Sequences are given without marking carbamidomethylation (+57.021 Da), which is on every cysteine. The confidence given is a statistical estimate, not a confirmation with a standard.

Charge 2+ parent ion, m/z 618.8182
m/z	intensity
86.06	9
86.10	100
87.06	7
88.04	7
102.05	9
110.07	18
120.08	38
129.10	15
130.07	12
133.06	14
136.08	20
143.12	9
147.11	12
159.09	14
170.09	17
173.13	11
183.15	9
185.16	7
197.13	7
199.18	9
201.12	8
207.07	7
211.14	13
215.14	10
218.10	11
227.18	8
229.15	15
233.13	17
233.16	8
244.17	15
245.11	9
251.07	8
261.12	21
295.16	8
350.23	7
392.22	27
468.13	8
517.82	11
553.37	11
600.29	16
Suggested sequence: NMESLGTLFPK (confidence 0.60)
Labelled peaks: imm. L/I (86.10), a1 (87.06), imm. E (102.05), imm. F (120.08), y1-H2O (129.10), y1 (147.11), a2 (218.10), y2 (244.17)

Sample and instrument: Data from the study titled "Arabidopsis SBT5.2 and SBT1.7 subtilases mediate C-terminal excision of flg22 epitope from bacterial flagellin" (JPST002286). The sample: organism: Arabidopsis thaliana; strain: Columbia; material: leaf apoplastic fluid; genotype: wild type; extract: Lys-C/trypsin digest. Cleavage enzyme: trypsin. Acquisition details: instrument Q Exactive, fragmentation HCD.